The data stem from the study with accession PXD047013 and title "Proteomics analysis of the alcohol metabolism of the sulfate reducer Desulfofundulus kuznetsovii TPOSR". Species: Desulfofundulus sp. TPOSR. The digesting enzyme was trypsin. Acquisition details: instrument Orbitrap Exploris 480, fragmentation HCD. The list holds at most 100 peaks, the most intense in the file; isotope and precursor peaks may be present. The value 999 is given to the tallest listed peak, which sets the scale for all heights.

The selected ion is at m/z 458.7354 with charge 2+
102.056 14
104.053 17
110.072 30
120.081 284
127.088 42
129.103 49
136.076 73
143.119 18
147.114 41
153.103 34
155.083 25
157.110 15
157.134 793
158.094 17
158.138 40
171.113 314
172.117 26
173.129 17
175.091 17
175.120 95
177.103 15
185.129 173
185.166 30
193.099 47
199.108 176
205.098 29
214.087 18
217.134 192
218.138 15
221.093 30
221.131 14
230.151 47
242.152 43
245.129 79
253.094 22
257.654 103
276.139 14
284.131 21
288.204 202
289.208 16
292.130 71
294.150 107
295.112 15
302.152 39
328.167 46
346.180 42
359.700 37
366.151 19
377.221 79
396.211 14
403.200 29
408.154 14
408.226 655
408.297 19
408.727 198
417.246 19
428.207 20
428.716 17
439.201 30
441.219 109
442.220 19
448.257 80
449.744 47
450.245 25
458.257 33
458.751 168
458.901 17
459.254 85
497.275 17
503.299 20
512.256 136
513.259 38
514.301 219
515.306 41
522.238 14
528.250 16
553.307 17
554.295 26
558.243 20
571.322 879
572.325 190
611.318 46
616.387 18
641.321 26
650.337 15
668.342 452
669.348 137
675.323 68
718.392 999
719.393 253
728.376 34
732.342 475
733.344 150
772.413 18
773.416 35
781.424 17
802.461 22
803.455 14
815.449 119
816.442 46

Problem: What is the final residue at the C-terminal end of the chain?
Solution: K, lysine.

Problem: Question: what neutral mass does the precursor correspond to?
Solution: Subtract 1.00728 from the m/z and multiply the result by 2: 915.456 Da.

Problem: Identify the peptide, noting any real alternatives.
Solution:
#1 ALGYAFM(ox)K: firm, 99%

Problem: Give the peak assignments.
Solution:
y1 147.11
y2 294.15
y3 441.22
y4 512.26
y5 675.32
y6 732.34
b2 185.13
b3 242.15
y1-H2O 129.10
y2-CH4SO 230.15
y2-H2O 276.14
y3-CH4SO 377.22
y4-CH4SO 448.26
y5-CH4SO 611.32
y6-CH4SO 668.34
y7-CH4SO 781.42
a2 157.13
int(GYA) 292.13
int(AFM(ox)) 366.15
int(GYAF) 439.20
immonium M 104.05
immonium F 120.08
immonium Y 136.08
a2 iso1 158.14
y3 iso1 442.22
y4 iso1 513.26
y6-CH4SO iso1 669.35
y6 iso1 733.34
Apparently also in the isolation window: TPFGPELR [z=2] - y1 175.12, b2 199.11, y2 288.20, b3 346.18, b4 403.20, y3 417.25, y4 514.30, y5 571.32, y6 718.39, y7 815.45